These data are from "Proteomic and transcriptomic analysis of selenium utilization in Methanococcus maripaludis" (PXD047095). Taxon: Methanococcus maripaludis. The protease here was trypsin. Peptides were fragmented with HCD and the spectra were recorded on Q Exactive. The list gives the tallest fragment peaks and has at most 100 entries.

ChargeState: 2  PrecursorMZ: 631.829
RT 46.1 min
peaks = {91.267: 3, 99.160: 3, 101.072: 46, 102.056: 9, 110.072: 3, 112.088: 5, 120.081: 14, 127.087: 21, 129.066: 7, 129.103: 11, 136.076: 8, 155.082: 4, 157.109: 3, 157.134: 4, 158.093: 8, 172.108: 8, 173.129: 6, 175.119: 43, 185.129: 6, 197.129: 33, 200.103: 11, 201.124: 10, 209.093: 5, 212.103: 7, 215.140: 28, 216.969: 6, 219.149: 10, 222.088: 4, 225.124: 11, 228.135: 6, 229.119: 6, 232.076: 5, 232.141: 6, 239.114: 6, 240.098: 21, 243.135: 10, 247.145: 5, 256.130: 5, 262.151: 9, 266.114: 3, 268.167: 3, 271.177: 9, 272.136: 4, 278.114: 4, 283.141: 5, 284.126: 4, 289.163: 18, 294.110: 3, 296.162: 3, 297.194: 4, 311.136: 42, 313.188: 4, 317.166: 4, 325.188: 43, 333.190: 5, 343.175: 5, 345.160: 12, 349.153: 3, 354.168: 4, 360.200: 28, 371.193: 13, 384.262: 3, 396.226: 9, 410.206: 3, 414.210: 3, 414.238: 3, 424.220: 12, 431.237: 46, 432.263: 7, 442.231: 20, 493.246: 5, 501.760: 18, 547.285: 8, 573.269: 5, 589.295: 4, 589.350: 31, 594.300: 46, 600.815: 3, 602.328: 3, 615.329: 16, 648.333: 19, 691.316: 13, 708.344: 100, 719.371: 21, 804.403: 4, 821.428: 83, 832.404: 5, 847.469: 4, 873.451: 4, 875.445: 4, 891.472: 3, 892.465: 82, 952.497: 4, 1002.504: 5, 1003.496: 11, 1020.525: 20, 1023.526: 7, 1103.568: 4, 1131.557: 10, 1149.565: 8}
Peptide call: LT[+27.9949]QALNYAAGGR (prob. 0.70); alternatively [+27.9949]-LTQALNYAAGGR (prob. 0.20)
Measured neutral mass: 1261.643 Da
Peak assignments (best match): Imm-Q 101.072, Imm-R-NH3 112.088, int AG 129.066, Imm-Y 136.076, y1-H2O 157.109, int AL-CO 157.134, y1-NH3 158.093, int QA-CO 172.108, y1 175.119, int AL 185.129, int QA 200.103, a2 215.140, b2-H2O 225.124, int LN 228.135, y2 232.141, b2 243.135, y3-NH3 272.136, int NY 278.114, y3 289.163, int QAL 313.188, y4-NH3 343.175, int NYA 349.153, b3-NH3 354.168, y4 360.200, b3 371.193, y5-NH3 414.210, a4 414.238, b4-H2O 424.220, y5 431.237, b4 442.231, y6 594.300, y7-NH3 691.316, y7 708.344, y8-NH3 804.403, y8 821.428, y9-NH3 875.445, y9 892.465, y10-NH3 1003.496, y10 1020.525, y11-H2O 1131.557, y11 1149.565